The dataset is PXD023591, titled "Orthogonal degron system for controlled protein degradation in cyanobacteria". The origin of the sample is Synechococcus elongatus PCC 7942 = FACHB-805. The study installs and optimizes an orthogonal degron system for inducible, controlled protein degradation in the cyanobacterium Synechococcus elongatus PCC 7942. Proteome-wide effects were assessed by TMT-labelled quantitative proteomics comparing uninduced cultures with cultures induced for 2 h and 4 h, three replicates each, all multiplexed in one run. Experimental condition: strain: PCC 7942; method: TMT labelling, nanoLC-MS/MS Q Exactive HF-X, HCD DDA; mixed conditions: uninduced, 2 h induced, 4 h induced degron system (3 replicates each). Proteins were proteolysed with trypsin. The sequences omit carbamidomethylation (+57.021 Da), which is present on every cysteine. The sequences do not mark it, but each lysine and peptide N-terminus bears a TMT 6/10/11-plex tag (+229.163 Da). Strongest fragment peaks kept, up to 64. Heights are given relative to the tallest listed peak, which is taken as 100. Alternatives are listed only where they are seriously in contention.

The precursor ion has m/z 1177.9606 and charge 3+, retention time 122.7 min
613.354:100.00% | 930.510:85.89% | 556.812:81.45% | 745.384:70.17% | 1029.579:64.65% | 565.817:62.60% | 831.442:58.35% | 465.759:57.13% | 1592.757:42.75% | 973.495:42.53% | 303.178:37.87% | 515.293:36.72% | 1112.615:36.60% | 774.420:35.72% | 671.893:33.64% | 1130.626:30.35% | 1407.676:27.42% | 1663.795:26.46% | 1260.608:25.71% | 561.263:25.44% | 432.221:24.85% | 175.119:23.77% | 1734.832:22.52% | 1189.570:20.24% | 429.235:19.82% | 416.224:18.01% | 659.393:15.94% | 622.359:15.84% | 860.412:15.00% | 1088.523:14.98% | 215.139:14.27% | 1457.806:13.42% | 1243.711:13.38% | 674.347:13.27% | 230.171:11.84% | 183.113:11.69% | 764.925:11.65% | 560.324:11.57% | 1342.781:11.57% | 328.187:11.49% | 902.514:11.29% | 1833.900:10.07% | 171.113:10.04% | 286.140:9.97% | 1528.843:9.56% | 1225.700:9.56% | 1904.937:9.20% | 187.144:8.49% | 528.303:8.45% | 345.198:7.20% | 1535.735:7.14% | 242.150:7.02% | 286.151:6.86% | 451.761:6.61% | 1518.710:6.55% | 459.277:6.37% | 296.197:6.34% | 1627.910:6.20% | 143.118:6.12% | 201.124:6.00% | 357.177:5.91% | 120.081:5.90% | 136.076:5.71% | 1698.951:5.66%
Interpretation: TGATVDGVVTLVDAVAVAAGQFATDLDALEEQR
Estimated confidence: confident
Modifications: only the fixed ones
Calculated monoisotopic mass: 3530.8307 Da
Error: +8.3 ppm
Share of listed intensity explained: 69%
Cleavages seen: 30 of 32
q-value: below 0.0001
Observed mass: 3530.860 Da
Order not shown by the fragments: T1-A3
Interpreted peaks:
m/z 175.119: y1
m/z 303.178: y2
m/z 432.221: y3
m/z 561.263: y4
m/z 674.347: y5
m/z 745.384: y6
m/z 860.412: y7
m/z 973.495: y8
m/z 1088.523: y9
m/z 1189.570: y10
m/z 1260.608: y11
m/z 1407.676: y12
m/z 1535.735: y13
m/z 1592.757: y14
m/z 1663.795: y15
m/z 1734.832: y16
m/z 1833.900: y17
m/z 1904.937: y18
m/z 459.277: b3
m/z 560.324: b4
m/z 659.393: b5
m/z 774.420: b6
m/z 831.442: b7
m/z 930.510: b8
m/z 1029.579: b9
m/z 1130.626: b10
m/z 1243.711: b11
m/z 1342.781: b12
m/z 1457.806: b13
m/z 1528.843: b14
m/z 1627.910: b15
m/z 1698.951: b16
m/z 286.151: y2-17
m/z 1518.710: y13-17
m/z 1112.615: b10-18
m/z 1225.700: b11-18
m/z 902.514: a8
m/z 143.118: internal AV-28
m/z 171.113: internal AV
m/z 183.113: internal TV-18
m/z 187.144: internal TL-28
m/z 201.124: internal TV
m/z 215.139: internal TL
m/z 242.150: internal AVA
m/z 286.140: internal VDA
m/z 328.187: internal LVD
m/z 357.177: internal DAVA
m/z 429.235: internal TLVD
m/z 120.081: imm F
m/z 230.171: tag ion